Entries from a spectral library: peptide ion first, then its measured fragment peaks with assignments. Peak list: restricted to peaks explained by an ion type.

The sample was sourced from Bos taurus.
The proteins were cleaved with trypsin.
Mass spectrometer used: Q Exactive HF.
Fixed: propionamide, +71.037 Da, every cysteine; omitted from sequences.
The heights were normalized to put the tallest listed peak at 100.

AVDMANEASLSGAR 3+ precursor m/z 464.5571
'102.055': 26.73 "immonium E"
'143.118': 100.00 "a2"
'158.092': 7.90 "y1-NH3"
'171.113': 35.42 "b2"
'173.127': 14.22 "SL-CO internal"
'175.118': 24.46 "y1"
'186.087': 11.41 "AN internal"
'201.123': 12.36 "SL internal"
'216.096': 7.65 "SGA internal"
'219.079': 23.54 "DM-CO internal"
'244.092': 14.38 "NE internal"
'247.074': 21.66 "DM internal"
'286.140': 28.15 "b3"
'303.178': 25.22 "y3"
'315.128': 16.13 "ANE internal"
'373.183': 8.06 "y4-NH3"
'390.209': 96.34 "y4"
'488.219': 7.65 "b5"
'503.293': 43.80 "y5"
'590.323': 93.21 "y6"
'643.355': 6.95 "y7-H2O"
'661.367': 30.13 "y7"
'731.302': 13.20 "b7"
'772.384': 7.17 "y8-H2O"
'904.439': 8.25 "y9"
'975.475': 8.92 "y10"
Estimated confidence: 99%

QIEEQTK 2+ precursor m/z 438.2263
'74.060': 6.67 "immonium T"
'84.045': 18.78 "immonium E-H2O"
'84.081': 24.75 "immonium K-NH3"
'86.097': 20.13 "immonium L/I"
'101.071': 12.91 "a1"
'102.055': 26.36 "immonium E"
'129.102': 38.83 "y1-H2O"
'130.086': 15.89 "y1-NH3"
'147.112': 29.78 "y1"
'214.155': 21.37 "a2"
'224.137': 9.69 "b2-H2O"
'225.123': 17.07 "b2-NH3"
'230.113': 9.91 "QT internal"
'241.082': 6.47 "EE-H2O internal"
'248.160': 22.81 "y2"
'259.092': 6.57 "EE internal"
'353.182': 5.16 "b3-H2O"
'358.206': 5.36 "y3-H2O"
'359.192': 10.74 "y3-NH3"
'376.219': 8.38 "y3"
'429.221': 100.00 "parent-H2O++"
'482.220': 5.08 "b4-H2O"
'487.250': 9.22 "y4-H2O"
'505.261': 14.67 "y4"
'610.285': 6.46 "b5-H2O"
'634.301': 34.60 "y5"
Estimated confidence: 85%
Close rivals: QLEEQTK, probability 15%

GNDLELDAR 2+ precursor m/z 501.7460
'86.097': 71.90 "immonium L/I"
'155.045': 18.32 "b2-NH3"
'172.071': 43.35 "b2"
'175.119': 85.74 "y1"
'246.156': 100.00 "y2"
'270.071': 18.44 "b3-NH3"
'287.098': 54.72 "b3"
'361.181': 20.04 "y3"
'474.266': 45.73 "y4"
'585.299': 11.66 "y5-H2O"
'603.308': 70.32 "y5"
'716.396': 27.01 "y6"
'831.419': 23.81 "y7"
Estimated confidence: 99%

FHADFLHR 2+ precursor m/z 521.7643
'86.097': 85.74 "immonium L/I"
'110.071': 36.69 "immonium H"
'120.081': 66.60 "immonium F"
'175.119': 63.28 "y1"
'257.140': 32.25 "a2"
'285.134': 69.78 "b2"
'448.234': 65.48 "y7++"
'572.328': 27.39 "y4"
'687.356': 20.92 "y5"
'758.389': 100.00 "y6"
Estimated confidence: 99%

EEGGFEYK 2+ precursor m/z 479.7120
'84.045': 83.22 "immonium E-H2O"
'84.081': 20.07 "immonium K-NH3"
'102.055': 40.75 "a1"
'115.050': 11.67 "GG internal"
'120.081': 71.59 "immonium F"
'129.102': 36.21 "y1-H2O"
'130.086': 23.22 "y1-NH3"
'136.075': 15.44 "immonium Y"
'147.113': 62.37 "y1"
'231.097': 36.09 "a2"
'241.081': 83.51 "b2-H2O"
'277.117': 22.74 "FE internal"
'293.647': 17.55 "y4++"
'298.102': 18.54 "b3-H2O"
'310.176': 100.00 "y2"
'355.125': 30.64 "b4-H2O"
'391.158': 12.41 "EGGF internal"
'421.206': 40.41 "y3-H2O"
'439.218': 34.89 "y3"
'586.285': 31.06 "y4"
'643.307': 21.50 "y5"
'700.329': 89.01 "y6"
Estimated confidence: 99%

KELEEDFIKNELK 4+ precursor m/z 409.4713
'120.081': 71.44 "immonium F"
'129.102': 100.00 "y1-H2O"
'147.112': 47.75 "y1"
'240.135': 30.32 "b2-H2O"
'260.196': 36.79 "y2"
'371.229': 42.02 "b3"
'446.268': 22.91 "y7++"
'500.274': 17.44 "b4"
'503.282': 39.67 "y4"
'503.776': 37.23 "y8++"
'631.372': 31.84 "y5"
Estimated confidence: 99%